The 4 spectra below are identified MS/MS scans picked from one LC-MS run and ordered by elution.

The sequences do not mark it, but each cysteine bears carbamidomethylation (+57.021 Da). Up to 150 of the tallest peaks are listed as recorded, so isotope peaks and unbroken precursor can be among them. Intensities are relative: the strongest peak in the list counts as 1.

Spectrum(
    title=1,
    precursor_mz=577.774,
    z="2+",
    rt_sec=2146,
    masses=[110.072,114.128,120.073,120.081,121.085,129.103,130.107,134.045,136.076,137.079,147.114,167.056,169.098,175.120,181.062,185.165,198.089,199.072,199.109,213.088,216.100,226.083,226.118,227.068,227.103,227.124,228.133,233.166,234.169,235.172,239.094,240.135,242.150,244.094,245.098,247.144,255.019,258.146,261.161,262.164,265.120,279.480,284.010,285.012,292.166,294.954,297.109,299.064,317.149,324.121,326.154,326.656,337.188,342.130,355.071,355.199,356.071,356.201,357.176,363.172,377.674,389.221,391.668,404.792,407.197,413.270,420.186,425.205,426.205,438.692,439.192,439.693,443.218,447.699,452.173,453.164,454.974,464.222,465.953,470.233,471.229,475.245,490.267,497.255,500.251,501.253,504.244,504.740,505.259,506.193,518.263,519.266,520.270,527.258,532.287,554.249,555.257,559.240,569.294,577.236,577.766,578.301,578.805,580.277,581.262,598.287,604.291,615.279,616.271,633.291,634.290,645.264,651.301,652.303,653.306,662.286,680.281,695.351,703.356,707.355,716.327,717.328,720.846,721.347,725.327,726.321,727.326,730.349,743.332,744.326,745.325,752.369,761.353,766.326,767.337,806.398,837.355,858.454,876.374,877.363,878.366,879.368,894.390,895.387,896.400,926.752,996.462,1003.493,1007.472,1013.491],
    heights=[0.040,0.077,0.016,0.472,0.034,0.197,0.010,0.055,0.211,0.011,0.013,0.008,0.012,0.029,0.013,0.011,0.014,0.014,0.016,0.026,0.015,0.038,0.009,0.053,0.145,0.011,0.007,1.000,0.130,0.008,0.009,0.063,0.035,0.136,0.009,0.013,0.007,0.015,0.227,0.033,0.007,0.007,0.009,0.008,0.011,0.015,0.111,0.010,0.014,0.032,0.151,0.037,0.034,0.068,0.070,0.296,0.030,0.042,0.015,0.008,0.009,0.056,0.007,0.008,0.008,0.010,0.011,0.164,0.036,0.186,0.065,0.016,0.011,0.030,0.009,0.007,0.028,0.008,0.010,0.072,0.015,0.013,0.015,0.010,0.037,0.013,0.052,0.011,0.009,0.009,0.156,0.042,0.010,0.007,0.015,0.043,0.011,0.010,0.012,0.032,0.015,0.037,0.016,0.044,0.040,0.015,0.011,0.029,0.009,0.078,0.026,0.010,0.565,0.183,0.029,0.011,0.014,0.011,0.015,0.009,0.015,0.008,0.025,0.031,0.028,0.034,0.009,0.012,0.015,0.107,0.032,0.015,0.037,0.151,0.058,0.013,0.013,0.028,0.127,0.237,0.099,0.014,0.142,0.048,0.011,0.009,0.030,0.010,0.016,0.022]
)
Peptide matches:
1) FIQDPEKYD 99%
Elemental formula: C53H75N11O18; Theoretical neutral mass: 1153.5292 Da; Observed mass: 1153.533 Da; Order taken from the database: none
Peaks accounted for: 120.081 Imm-F, 121.085 Imm-F isotope, 134.045 y1, 136.076 Imm-Y, 137.079 Imm-Y isotope, 199.109 int(PE-CO), 213.088 int(DP), 216.100 int(QD-CO), 227.103 int(PE), 233.166 a2, 234.169 a2 isotope, 235.172 a2 2nd isotope, 240.135 int(EK-H2O), 242.150 int(IQ), 244.094 int(QD), 245.098 int(QD) isotope, 258.146 int(EK), 261.161 b2, 262.164 b2 isotope, 292.166 int(KY), 297.109 y2, 317.149 y5-H2O++, 324.121 int(DPE-H2O), 326.154 y5++, 326.656 y5++ isotope, 337.188 int(PEK-H2O), 342.130 int(DPE), 355.199 int(PEK), 356.201 int(PEK) isotope, 357.176 int(IQD), 389.221 b3, 407.197 y3-H2O, 425.205 y3, 426.205 y3 isotope, 438.692 y7-H2O++, 439.192 y7-H2O++ isotope, 439.693 y7-H2O++ 2nd isotope, 447.699 y7++, 504.244 b4, 518.263 int(PEKY), 519.266 int(PEKY) isotope, 520.270 int(PEKY) 2nd isotope, 554.249 y4, 555.257 y4 isotope, 633.291 y5-H2O, 634.290 y5-H2O isotope, 651.301 y5, 652.303 y5 isotope, 653.306 y5 2nd isotope, 730.349 b6, 766.326 y6, 876.374 y7-H2O, 877.363 y7-NH3, 878.366 y7-NH3 isotope, 879.368 y7-NH3 2nd isotope, 894.390 y7, 895.387 y7 isotope, 1003.493 b8-H2O, 1007.472 y8

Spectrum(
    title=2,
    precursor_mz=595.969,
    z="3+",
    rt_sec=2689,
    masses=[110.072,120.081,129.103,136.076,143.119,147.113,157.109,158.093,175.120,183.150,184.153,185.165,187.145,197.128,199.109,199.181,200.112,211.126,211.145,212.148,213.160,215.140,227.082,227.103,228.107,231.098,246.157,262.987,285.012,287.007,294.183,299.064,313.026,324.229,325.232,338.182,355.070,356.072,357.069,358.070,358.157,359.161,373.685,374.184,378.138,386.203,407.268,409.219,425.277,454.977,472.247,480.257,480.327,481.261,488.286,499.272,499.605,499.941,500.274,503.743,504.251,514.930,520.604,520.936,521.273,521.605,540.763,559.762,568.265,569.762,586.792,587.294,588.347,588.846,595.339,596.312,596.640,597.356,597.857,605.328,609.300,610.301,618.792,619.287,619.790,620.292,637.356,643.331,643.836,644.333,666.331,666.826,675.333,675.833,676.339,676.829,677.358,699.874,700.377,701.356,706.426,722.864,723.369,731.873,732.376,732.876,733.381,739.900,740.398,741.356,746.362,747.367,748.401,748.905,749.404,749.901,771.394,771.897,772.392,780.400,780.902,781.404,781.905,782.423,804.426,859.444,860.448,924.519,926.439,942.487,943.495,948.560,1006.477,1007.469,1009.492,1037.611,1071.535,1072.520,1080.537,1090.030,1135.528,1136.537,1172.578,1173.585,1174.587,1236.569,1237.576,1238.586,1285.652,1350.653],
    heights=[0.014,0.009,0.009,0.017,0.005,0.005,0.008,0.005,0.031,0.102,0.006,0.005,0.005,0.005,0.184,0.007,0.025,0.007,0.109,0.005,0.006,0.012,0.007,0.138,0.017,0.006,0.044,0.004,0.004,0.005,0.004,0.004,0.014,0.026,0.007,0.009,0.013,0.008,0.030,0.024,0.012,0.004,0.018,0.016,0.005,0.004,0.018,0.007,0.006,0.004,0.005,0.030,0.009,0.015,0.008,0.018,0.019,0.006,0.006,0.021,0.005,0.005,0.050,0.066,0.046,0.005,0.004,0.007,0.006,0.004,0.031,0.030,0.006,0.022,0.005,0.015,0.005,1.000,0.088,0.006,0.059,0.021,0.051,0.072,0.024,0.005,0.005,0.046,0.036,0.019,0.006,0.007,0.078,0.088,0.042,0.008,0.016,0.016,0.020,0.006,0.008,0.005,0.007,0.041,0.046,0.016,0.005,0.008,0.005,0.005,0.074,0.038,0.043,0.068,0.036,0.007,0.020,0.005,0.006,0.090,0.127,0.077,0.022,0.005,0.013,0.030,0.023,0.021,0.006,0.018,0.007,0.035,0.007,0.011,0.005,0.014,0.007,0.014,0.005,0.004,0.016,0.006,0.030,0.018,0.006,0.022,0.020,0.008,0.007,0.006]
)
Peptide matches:
1) PEPLLTEM[+15.9949]IHEAAYR 99%
Elemental formula: C79H124N20O25S; Theoretical neutral mass: 1784.8767 Da; Observed mass: 1784.885 Da; Order taken from the database: P1-E2
Peaks accounted for: 110.072 Imm-H, 136.076 Imm-Y, 157.109 y1-H2O, 158.093 y1-NH3, 175.120 y1, 199.109 a2, 200.112 a2 isotope, 227.103 b2, 228.107 b2 isotope, 324.229 int(PLL), 325.232 int(PLL) isotope, 338.182 y2, 373.685 y6++, 374.184 y6++ isotope, 409.219 y3, 425.277 int(PLLT), 480.257 y4, 481.261 y4 isotope, 503.743 y8++, 520.604 y13+++, 520.936 y13+++ isotope, 521.273 y13+++ 2nd isotope, 521.605 y13+++ 3rd isotope, 568.265 y9++, 586.792 y10-CH4SO++, 587.294 y10-CH4SO++ isotope, 609.300 y5, 610.301 y5 isotope, 618.792 y10++, 643.331 y11-CH4SO++, 643.836 y11-CH4SO++ isotope, 644.333 y11-CH4SO++ 2nd isotope, 666.331 y11-H2O++, 666.826 y11-NH3++, 675.333 y11++, 675.833 y11++ isotope, 676.339 y11++ 2nd isotope, 699.874 y12-CH4SO++, 700.377 y12-CH4SO++ isotope, 701.356 int(PLLTEM[+15.9949]), 722.864 y12-H2O++, 723.369 y12-NH3++, 731.873 y12++, 732.376 y12++ isotope, 732.876 y12++ 2nd isotope, 733.381 y12++ 3rd isotope, 746.362 y6, 747.367 y6 isotope, 771.394 y13-H2O++, 771.897 y13-H2O++ isotope, 772.392 y13-H2O++ 2nd isotope, 859.444 y7, 860.448 y7 isotope, 942.487 y8-CH4SO, 943.495 y8-CH4SO isotope, 1006.477 y8, 1135.528 y9, 1136.537 y9 isotope, 1172.578 y10-CH4SO, 1173.585 y10-CH4SO isotope, 1174.587 y10-CH4SO 2nd isotope, 1236.569 y10, 1237.576 y10 isotope, 1238.586 y10 2nd isotope, 1285.652 y11-CH4SO

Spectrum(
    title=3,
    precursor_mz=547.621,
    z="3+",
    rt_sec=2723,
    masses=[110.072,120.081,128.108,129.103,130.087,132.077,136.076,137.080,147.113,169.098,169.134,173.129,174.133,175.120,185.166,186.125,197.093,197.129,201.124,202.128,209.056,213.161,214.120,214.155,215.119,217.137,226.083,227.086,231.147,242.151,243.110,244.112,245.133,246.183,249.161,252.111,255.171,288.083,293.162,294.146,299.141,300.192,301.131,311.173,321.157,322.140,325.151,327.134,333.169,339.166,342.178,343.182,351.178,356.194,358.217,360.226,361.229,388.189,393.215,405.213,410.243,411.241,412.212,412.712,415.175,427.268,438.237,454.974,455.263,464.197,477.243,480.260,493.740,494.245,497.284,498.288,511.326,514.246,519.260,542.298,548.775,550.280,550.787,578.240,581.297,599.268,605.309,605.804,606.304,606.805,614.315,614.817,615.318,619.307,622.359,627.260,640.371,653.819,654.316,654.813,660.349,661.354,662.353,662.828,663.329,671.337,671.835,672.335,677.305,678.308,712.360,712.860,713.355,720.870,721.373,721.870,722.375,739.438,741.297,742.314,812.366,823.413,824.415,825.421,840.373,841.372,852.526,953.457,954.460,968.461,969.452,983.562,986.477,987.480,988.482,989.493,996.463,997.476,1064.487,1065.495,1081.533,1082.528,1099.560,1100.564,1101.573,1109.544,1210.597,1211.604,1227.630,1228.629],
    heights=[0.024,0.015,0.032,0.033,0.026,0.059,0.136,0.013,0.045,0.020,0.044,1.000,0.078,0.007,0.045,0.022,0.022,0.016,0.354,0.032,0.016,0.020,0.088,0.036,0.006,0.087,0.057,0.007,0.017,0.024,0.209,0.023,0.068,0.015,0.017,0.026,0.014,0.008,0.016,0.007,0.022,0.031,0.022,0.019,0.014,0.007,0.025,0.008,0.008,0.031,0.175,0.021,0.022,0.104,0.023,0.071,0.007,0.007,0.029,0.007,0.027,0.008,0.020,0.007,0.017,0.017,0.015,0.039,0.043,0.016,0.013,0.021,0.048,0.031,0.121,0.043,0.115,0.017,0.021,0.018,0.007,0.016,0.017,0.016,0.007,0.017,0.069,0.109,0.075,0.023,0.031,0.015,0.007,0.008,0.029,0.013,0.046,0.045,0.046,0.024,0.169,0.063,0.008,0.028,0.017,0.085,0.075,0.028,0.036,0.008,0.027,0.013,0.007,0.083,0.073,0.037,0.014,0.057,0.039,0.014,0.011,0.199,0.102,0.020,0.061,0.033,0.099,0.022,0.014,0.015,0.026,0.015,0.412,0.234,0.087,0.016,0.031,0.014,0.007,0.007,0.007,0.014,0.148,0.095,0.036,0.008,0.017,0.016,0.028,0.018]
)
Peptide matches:
1) SLVNQIYYYHNVK 99%
Elemental formula: C77H113N19O21; Theoretical neutral mass: 1639.8358 Da; Observed mass: 1639.841 Da; Order taken from the database: S1-L2
Peaks accounted for: 110.072 Imm-H, 129.103 y1-H2O, 130.087 y1-NH3, 136.076 Imm-Y, 137.080 Imm-Y isotope, 147.113 y1, 173.129 a2, 174.133 a2 isotope, 185.166 int(LV-CO), 186.125 int(VN-CO), 201.124 b2, 202.128 b2 isotope, 213.161 int(LV), 214.120 int(VN), 214.155 int(QI-CO), 242.151 int(QI), 243.110 int(NQ), 244.112 int(NQ) isotope, 246.183 y2, 252.111 int(HN), 299.141 int(YY-CO), 300.192 b3, 301.131 int(YH), 327.134 int(YY), 342.178 int(VNQ), 343.182 int(VNQ) isotope, 351.178 int(HNV), 356.194 int(NQI), 360.226 y3, 361.229 y3 isotope, 405.213 int(QIY), 412.212 y6++, 412.712 y6++ isotope, 415.175 int(YHN), 455.263 int(LVNQ), 464.197 int(YYH), 480.260 y4-NH3, 493.740 y7++, 494.245 y7++ isotope, 497.284 y4, 498.288 y4 isotope, 514.246 int(YHNV), 519.260 int(NQIY), 542.298 b5, 550.280 y8++, 578.240 int(YYHN), 605.804 y9-NH3++, 606.304 y9-NH3++ isotope, 606.805 y9-NH3++ 2nd isotope, 614.315 y9++, 614.817 y9++ isotope, 615.318 y9++ 2nd isotope, 627.260 int(YYYH), 660.349 y5, 661.354 y5 isotope, 662.353 y5 2nd isotope, 662.828 y10-NH3++, 663.329 y10-NH3++ isotope, 671.337 y10++, 671.835 y10++ isotope, 672.335 y10++ 2nd isotope, 712.360 y11-NH3++, 712.860 y11-NH3++ isotope, 720.870 y11++, 721.373 y11++ isotope, 721.870 y11++ 2nd isotope, 722.375 y11++ 3rd isotope, 823.413 y6, 824.415 y6 isotope, 825.421 y6 2nd isotope, 969.452 y7-NH3, 986.477 y7, 987.480 y7 isotope, 988.482 y7 2nd isotope, 989.493 y7 3rd isotope, 1082.528 y8-NH3, 1099.560 y8, 1100.564 y8 isotope, 1101.573 y8 2nd isotope, 1210.597 y9-NH3, 1211.604 y9-NH3 isotope, 1227.630 y9, 1228.629 y9 isotope

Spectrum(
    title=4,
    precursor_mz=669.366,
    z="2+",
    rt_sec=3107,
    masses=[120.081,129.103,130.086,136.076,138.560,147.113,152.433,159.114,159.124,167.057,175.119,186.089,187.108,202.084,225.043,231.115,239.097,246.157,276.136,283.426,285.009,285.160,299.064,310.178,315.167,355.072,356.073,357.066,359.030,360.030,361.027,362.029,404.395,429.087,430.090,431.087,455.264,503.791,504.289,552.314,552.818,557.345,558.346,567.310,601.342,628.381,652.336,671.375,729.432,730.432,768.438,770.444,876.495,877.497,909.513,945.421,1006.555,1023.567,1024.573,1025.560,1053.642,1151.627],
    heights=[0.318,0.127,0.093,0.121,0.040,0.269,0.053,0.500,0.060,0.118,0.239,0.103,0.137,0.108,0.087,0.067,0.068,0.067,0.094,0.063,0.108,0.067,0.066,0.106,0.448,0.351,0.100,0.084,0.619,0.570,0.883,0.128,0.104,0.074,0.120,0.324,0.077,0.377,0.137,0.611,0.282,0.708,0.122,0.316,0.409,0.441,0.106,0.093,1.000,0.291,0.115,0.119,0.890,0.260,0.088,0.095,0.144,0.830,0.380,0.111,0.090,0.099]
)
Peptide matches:
1) SVQFFTAPTLAR 99%
Elemental formula: C62H96N16O17; Theoretical neutral mass: 1336.7139 Da; Observed mass: 1336.717 Da; Order taken from the database: S1-V2, P8-L10
Peaks accounted for: 120.081 Imm-F, 159.114 a2, 175.119 y1, 187.108 b2, 246.157 y2, 276.136 int(QF), 315.167 b3, 557.345 y5, 558.346 y5 isotope, 567.310 y10-H2O++, 628.381 y6, 729.432 y7, 730.432 y7 isotope, 876.495 y8, 877.497 y8 isotope, 1023.567 y9, 1024.573 y9 isotope, 1151.627 y10

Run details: Taxon: Homo sapiens. The method of fragmentation was HCD.